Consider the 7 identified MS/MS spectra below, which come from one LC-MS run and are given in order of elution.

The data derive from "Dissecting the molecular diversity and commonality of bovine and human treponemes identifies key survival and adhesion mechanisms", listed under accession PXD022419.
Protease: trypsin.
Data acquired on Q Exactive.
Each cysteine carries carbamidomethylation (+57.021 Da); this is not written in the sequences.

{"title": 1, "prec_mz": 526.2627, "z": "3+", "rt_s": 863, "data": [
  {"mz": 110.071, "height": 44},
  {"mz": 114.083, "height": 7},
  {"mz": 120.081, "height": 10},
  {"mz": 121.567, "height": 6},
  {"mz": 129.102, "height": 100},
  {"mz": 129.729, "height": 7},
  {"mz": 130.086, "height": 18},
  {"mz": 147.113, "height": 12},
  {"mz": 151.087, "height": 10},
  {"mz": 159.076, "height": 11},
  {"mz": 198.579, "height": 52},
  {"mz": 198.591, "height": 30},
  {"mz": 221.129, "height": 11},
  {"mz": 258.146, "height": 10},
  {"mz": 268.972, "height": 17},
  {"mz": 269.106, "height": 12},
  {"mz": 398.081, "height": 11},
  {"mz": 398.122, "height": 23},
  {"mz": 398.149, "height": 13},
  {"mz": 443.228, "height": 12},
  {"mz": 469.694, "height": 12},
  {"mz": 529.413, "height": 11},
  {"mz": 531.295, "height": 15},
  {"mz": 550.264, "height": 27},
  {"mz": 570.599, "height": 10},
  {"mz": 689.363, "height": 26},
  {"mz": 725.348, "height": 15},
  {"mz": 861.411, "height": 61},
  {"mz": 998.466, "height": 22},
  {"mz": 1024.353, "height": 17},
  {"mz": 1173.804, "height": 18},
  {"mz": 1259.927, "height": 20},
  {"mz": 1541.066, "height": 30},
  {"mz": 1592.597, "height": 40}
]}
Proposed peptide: KTTFTHGDSAAQGQK (confidence 90%)
Peak assignments: {"110.071": "imm(H)", "120.081": "imm(F)", "129.102": "y1-18", "130.086": "y1-17", "147.113": "y1", "258.146": "y2-17", "443.228": "y4-17", "531.295": "y5", "550.264": "y11(2+)", "689.363": "y7", "861.411": "y9", "998.466": "y10"}

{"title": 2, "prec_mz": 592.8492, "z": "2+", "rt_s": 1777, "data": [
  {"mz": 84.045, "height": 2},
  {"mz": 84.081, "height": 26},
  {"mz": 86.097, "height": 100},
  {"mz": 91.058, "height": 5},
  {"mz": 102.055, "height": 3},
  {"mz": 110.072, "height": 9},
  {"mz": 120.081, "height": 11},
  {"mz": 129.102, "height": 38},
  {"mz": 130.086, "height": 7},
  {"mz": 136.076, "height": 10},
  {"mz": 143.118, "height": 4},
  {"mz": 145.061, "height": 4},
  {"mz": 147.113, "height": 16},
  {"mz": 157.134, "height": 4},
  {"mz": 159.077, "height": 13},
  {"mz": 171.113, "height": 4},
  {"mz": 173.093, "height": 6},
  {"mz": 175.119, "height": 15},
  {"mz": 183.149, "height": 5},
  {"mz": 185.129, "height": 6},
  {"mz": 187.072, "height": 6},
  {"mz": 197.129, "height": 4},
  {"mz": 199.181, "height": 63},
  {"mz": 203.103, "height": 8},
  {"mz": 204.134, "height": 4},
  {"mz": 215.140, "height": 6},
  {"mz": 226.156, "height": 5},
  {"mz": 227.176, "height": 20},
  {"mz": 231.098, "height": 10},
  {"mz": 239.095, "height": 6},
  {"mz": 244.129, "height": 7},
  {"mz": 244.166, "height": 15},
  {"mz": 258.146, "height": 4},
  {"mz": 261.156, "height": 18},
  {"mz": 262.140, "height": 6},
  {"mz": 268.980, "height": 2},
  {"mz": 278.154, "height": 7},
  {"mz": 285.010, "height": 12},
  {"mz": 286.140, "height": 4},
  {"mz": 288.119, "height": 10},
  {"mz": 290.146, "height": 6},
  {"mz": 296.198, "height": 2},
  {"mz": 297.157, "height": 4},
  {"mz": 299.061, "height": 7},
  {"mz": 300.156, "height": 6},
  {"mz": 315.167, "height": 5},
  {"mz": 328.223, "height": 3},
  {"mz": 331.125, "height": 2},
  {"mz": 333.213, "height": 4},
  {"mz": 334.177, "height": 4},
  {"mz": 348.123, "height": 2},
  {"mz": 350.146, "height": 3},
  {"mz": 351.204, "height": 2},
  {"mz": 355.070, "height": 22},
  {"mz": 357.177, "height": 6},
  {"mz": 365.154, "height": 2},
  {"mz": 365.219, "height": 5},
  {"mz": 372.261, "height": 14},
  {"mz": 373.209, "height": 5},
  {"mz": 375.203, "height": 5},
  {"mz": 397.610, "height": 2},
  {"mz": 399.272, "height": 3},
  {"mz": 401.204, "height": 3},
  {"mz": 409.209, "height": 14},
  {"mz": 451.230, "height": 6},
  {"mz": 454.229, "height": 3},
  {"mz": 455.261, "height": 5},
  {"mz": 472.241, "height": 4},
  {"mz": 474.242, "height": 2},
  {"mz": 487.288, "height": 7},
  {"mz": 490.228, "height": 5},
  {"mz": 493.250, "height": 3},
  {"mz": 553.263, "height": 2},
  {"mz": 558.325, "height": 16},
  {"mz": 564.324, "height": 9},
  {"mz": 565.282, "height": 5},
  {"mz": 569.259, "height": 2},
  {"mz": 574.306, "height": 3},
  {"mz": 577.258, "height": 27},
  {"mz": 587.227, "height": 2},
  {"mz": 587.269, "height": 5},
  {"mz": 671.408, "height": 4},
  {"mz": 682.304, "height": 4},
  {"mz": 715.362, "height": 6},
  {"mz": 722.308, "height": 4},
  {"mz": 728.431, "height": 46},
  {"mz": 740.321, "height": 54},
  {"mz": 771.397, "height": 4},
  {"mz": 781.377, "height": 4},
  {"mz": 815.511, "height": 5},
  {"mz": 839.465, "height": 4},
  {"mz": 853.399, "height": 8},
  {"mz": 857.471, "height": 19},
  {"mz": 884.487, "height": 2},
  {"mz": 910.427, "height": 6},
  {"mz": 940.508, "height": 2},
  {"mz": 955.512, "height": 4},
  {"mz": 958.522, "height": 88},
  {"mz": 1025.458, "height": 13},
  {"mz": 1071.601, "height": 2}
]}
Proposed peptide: LITEGLADKPK (confidence 99%)
Peak assignments: {"84.045": "imm(E-18)", "84.081": "imm(K-17)", "86.097": "imm(L/I)", "102.055": "imm(E)", "129.102": "y1-18", "130.086": "y1-17", "143.118": "GL-28 internal", "147.113": "y1", "157.134": "LA-28 internal", "159.077": "EG-28 internal", "171.113": "GL internal", "185.129": "LA internal", "187.072": "EG internal", "197.129": "IT-18 internal", "199.181": "a2", "203.103": "TE-28 internal", "215.140": "IT internal", "226.156": "y2-18", "227.176": "b2", "231.098": "TE internal", "244.129": "DK internal", "244.166": "y2", "288.119": "TEG internal", "300.156": "EGL internal", "315.167": "ADK internal", "328.223": "b3", "357.177": "GLAD internal", "372.261": "y3", "401.204": "ITEG internal", "487.288": "y4", "558.325": "y5", "671.408": "y6", "728.431": "y7", "839.465": "y8-18", "857.471": "y8", "940.508": "y9-18", "958.522": "y9", "1071.601": "y10"}

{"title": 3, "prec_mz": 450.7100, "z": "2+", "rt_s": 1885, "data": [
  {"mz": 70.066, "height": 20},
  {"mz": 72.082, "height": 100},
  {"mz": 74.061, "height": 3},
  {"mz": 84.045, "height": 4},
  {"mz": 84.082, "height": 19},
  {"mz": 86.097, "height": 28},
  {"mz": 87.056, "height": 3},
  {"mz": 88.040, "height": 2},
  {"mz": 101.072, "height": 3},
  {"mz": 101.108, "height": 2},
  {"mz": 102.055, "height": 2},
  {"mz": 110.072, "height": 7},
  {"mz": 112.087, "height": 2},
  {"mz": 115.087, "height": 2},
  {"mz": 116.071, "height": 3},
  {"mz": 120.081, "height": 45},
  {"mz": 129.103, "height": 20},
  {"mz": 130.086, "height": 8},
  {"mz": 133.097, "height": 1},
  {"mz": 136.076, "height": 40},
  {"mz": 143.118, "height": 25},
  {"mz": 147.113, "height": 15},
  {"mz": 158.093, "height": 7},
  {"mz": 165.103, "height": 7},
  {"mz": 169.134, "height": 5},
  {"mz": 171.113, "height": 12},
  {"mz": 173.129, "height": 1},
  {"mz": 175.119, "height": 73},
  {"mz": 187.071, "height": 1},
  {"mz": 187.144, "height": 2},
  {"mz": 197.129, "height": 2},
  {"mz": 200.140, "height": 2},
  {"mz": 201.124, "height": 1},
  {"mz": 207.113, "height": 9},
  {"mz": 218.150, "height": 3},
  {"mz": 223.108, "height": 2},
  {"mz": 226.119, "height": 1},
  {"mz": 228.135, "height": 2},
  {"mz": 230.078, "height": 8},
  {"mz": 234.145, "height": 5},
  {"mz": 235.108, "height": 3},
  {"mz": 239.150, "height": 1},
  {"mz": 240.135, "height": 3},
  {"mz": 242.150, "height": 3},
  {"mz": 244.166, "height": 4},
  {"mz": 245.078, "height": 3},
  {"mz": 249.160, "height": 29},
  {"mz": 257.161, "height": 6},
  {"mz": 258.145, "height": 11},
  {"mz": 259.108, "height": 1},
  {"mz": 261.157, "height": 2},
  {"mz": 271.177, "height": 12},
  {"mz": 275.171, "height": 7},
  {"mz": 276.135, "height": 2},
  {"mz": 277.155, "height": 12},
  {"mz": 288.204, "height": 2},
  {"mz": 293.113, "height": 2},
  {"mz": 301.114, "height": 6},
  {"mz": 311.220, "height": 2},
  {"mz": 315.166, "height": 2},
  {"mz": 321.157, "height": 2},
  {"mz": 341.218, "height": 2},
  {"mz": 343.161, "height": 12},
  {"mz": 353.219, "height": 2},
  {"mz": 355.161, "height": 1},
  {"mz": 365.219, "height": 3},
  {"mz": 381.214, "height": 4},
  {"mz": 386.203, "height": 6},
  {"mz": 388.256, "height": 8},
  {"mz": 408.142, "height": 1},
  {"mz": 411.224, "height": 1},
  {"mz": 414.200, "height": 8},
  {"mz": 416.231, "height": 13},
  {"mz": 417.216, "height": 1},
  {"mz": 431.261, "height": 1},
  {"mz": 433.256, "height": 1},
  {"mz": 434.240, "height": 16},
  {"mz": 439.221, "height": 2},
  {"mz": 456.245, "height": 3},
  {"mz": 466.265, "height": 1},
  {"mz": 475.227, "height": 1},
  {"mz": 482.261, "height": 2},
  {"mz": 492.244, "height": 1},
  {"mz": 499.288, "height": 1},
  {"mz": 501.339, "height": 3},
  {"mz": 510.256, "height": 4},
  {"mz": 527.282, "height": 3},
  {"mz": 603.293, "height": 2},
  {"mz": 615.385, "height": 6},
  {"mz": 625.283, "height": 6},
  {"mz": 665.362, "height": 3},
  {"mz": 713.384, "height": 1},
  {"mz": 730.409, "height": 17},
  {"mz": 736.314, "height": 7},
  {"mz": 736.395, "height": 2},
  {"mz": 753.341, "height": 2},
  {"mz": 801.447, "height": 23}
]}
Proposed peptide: FQDEFSK (confidence 90%)
Peak assignments: {"84.045": "imm(E-18)", "84.082": "imm(K-17)", "88.040": "imm(D)", "101.072": "imm(Q)", "101.108": "imm(K)", "102.055": "imm(E)", "120.081": "imm(F)", "129.103": "y1-18", "130.086": "y1-17", "147.113": "y1", "234.145": "y2", "259.108": "b2-17", "276.135": "b2", "381.214": "y3", "492.244": "y4-18", "510.256": "y4", "625.283": "y5", "736.314": "y6-17", "753.341": "y6"}
Probable co-eluting peptide: VADNLLQK [z=2] - b2 171.113, y2 275.171, y3 388.256, y4 501.339, y5 615.385, y6 730.409, y7 801.447

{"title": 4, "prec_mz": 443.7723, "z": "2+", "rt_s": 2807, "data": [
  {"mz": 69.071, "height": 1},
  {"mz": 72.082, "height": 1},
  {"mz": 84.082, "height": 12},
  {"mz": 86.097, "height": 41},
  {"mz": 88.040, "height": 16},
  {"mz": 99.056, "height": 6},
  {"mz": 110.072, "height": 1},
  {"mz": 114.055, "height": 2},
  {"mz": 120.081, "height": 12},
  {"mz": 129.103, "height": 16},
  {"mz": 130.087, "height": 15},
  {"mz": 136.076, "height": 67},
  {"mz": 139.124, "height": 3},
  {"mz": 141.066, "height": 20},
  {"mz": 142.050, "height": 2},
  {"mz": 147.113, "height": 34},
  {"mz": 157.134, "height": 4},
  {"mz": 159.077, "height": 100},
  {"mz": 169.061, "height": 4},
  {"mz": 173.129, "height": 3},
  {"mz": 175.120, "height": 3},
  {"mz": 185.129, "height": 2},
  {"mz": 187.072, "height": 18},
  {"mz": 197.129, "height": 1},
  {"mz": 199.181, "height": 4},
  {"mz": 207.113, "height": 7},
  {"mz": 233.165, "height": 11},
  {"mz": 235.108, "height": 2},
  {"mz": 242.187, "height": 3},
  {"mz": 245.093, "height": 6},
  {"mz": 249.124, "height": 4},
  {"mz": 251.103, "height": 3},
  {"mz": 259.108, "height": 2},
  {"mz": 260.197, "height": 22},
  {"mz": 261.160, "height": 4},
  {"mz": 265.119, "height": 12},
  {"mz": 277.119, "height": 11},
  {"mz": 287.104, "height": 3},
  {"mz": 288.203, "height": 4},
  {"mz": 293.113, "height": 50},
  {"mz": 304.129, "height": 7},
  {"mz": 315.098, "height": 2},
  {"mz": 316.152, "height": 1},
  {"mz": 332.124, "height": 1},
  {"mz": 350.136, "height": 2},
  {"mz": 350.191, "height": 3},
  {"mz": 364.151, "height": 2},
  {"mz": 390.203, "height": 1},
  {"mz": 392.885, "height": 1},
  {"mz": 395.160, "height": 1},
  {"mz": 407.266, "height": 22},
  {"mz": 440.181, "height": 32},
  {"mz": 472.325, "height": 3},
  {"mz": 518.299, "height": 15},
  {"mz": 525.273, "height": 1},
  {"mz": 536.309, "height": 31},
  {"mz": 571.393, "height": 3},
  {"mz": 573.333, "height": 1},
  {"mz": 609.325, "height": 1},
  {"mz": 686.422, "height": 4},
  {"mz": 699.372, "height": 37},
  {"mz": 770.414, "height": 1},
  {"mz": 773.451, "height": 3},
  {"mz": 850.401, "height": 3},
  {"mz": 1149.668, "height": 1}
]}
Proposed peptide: LSDVLALR (confidence 90%)
Peak assignments: {"72.082": "imm(V)", "86.097": "imm(L/I)", "88.040": "imm(D)", "173.129": "a2", "175.120": "y1", "288.203": "y2", "316.152": "b3", "472.325": "y4", "571.393": "y5", "686.422": "y6", "773.451": "y7"}
Probable co-eluting peptide: DAYEFIK [z=2] - y1 147.113, b2 187.072, y2 260.197, b3 350.136, y3 407.266, y4 536.309, y5 699.372, y6 770.414

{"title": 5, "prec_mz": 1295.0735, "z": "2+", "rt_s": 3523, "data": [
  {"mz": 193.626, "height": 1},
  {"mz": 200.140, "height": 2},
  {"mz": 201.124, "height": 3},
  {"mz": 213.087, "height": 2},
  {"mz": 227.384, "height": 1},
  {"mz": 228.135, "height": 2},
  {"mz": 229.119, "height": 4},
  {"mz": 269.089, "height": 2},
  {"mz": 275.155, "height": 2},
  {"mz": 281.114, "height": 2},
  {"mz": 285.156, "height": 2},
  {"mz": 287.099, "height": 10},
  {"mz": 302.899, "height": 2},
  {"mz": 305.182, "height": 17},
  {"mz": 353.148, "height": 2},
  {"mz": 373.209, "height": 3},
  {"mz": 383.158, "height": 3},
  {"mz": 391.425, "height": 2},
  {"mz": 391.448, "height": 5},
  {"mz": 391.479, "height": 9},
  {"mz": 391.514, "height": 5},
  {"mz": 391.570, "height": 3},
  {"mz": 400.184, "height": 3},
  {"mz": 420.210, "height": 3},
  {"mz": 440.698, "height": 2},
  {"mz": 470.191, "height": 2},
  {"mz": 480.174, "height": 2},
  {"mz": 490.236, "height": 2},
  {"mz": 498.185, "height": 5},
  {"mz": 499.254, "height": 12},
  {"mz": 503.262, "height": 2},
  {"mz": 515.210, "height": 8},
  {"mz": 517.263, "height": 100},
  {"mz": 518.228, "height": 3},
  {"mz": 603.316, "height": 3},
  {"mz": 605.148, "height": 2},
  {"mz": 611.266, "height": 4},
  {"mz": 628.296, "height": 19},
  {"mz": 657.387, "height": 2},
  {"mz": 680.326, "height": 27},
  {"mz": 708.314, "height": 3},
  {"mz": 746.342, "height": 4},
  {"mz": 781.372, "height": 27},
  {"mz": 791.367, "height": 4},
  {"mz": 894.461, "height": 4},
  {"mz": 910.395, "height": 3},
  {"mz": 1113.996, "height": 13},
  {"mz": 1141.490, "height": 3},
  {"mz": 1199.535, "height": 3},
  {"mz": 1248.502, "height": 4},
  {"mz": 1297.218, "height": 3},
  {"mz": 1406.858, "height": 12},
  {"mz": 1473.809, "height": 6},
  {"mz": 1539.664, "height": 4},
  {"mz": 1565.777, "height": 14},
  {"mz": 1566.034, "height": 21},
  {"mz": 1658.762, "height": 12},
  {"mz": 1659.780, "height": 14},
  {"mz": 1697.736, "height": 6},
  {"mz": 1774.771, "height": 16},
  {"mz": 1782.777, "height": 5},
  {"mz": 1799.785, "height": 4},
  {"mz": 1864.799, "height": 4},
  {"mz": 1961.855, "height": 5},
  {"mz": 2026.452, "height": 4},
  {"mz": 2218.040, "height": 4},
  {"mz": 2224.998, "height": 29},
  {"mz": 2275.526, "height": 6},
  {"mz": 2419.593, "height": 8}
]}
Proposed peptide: DLDGNLYTGTMDNNGNITYPDGTK (confidence 99%)
Peak assignments: {"200.140": "NL-28 internal", "201.124": "a2", "213.087": "PD internal", "228.135": "NL internal", "229.119": "b2", "285.156": "GNL internal", "287.099": "DGN internal", "305.182": "y3", "383.158": "b4-18", "400.184": "LDGN internal", "420.210": "y4", "498.185": "b5-17", "499.254": "y5-18", "515.210": "b5", "517.263": "y5", "611.266": "b6-17", "628.296": "b6", "680.326": "y6", "781.372": "y7", "894.461": "y8", "1539.664": "y14", "1697.736": "y16", "1961.855": "y18"}

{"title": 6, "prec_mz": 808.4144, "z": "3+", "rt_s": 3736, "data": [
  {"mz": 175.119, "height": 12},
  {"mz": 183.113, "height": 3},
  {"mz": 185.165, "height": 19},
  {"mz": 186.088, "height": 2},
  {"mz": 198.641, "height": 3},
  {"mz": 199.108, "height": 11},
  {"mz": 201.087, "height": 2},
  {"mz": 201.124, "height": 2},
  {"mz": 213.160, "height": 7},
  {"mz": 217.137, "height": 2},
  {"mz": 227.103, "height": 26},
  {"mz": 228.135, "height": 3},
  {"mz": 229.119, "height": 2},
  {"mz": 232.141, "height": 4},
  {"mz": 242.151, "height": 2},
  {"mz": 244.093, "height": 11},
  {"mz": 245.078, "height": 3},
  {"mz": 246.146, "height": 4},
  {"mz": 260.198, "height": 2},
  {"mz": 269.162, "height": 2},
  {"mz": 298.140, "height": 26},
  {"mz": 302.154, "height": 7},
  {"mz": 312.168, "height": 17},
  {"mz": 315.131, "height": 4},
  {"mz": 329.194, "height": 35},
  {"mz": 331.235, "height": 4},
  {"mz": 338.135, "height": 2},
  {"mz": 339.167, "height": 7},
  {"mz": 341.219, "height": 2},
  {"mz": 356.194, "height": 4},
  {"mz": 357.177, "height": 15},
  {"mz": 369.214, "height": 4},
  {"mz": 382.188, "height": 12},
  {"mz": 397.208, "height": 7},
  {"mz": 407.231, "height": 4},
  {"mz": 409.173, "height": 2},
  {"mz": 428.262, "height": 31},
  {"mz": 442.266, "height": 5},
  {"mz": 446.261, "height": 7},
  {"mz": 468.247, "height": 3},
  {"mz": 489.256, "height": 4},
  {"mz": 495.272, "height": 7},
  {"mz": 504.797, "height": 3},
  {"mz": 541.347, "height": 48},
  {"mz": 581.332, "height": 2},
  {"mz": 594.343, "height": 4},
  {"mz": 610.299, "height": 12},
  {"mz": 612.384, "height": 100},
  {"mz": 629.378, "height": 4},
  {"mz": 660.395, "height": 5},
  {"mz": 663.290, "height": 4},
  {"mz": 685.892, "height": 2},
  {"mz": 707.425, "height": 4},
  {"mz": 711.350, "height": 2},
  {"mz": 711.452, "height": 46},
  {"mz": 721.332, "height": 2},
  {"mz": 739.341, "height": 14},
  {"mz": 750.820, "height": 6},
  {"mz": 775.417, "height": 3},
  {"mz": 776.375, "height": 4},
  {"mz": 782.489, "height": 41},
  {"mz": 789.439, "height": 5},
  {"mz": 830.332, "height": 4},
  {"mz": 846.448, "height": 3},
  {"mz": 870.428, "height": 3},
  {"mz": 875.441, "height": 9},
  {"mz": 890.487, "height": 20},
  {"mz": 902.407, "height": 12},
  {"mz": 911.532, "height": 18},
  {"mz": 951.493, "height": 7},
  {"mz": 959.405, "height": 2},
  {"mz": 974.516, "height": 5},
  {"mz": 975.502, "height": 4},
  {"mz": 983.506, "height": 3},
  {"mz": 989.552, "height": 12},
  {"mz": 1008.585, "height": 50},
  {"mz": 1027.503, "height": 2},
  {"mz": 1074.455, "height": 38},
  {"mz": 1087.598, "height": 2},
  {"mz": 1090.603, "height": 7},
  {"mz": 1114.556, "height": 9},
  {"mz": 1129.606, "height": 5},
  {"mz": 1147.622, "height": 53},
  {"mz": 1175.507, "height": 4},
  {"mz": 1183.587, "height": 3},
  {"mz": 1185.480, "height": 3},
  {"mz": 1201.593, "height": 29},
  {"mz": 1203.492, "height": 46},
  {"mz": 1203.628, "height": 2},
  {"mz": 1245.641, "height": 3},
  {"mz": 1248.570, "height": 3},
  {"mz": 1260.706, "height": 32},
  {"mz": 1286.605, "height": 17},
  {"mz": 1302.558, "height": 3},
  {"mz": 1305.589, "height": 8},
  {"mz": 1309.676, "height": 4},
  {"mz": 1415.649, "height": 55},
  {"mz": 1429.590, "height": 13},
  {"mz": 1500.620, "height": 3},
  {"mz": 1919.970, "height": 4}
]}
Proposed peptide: IVPFHIDEYGDEPEAVAIVPGR (confidence 99%)
Peak assignments: {"175.119": "y1", "185.165": "a2", "199.108": "EP-28 internal", "201.087": "EA internal", "201.124": "ID-28 internal", "213.160": "b2", "227.103": "EP internal", "229.119": "ID internal", "232.141": "y2", "242.151": "AVA internal", "245.078": "DE internal", "298.140": "PEA internal", "312.168": "y3-17", "329.194": "y3", "382.188": "PFH internal", "397.208": "PEAV internal", "428.262": "y4", "468.247": "PEAVA internal", "495.272": "PFHI internal", "504.797": "y10(2+)", "541.347": "y5", "581.332": "PEAVAI internal", "594.343": "b5", "610.299": "PFHID internal", "612.384": "y6", "707.425": "b6", "711.452": "y7", "739.341": "PFHIDE internal", "782.489": "y8", "911.532": "y9", "951.493": "b8", "1008.585": "y10", "1114.556": "b9", "1286.605": "b11", "1309.676": "y13", "1415.649": "b12"}

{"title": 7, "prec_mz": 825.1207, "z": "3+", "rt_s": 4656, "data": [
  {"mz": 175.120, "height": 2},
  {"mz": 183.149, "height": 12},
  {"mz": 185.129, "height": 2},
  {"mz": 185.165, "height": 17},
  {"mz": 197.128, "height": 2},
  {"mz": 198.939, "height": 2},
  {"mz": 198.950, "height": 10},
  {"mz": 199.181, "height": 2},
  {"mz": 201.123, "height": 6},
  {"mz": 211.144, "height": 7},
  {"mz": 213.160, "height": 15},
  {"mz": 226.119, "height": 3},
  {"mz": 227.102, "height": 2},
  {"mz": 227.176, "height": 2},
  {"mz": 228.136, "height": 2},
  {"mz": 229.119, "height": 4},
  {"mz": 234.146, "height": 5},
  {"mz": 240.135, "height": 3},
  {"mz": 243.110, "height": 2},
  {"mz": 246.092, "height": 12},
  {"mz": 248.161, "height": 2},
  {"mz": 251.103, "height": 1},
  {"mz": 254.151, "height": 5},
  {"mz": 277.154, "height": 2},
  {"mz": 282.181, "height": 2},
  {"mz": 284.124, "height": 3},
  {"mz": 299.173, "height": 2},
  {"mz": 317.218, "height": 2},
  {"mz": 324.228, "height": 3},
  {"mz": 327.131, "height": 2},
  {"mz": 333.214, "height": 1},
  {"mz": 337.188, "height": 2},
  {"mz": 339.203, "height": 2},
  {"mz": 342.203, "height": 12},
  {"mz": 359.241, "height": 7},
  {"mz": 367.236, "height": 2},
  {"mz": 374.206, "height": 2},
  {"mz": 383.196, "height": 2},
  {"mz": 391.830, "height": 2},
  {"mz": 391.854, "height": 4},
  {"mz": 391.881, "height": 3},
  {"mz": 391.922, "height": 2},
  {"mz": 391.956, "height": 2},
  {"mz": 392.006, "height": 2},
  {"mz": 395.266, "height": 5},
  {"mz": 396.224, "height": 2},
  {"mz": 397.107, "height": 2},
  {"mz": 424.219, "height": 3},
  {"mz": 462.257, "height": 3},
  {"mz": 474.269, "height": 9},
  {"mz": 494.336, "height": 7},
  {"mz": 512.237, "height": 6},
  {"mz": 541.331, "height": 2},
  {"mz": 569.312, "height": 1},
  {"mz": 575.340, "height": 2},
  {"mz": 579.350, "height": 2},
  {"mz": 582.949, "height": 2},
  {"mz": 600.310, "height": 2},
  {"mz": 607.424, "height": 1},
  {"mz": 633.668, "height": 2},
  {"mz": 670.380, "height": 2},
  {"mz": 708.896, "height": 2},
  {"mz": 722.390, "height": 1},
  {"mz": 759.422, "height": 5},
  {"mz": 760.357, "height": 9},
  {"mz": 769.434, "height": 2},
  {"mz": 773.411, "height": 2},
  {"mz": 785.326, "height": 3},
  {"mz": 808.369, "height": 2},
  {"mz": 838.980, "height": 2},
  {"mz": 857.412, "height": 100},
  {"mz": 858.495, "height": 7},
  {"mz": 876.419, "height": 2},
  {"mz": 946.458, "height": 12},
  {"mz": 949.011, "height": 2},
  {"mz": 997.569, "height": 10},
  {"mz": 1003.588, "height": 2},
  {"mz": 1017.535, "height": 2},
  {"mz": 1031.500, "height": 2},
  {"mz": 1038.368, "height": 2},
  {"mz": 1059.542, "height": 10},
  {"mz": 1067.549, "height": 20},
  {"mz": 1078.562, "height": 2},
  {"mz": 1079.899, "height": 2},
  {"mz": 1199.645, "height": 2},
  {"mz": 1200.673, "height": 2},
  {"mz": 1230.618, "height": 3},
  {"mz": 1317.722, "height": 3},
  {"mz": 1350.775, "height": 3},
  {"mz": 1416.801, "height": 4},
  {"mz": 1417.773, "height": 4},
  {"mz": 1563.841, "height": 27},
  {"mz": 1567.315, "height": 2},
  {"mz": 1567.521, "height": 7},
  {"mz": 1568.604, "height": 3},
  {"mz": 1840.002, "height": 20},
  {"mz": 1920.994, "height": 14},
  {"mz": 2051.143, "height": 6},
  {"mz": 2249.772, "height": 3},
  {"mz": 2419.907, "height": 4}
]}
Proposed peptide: [-17.0265]-QKPSPIYIFGAEVLRPDIFATK (confidence 90%)
Peak assignments: {"240.135": "b2", "248.161": "y2", "337.188": "b3", "396.224": "y7(2+)", "424.219": "b4", "474.269": "y8(2+)", "579.350": "y5", "708.896": "y13(2+)", "838.980": "y15(2+)", "1563.841": "y14", "1840.002": "y16"}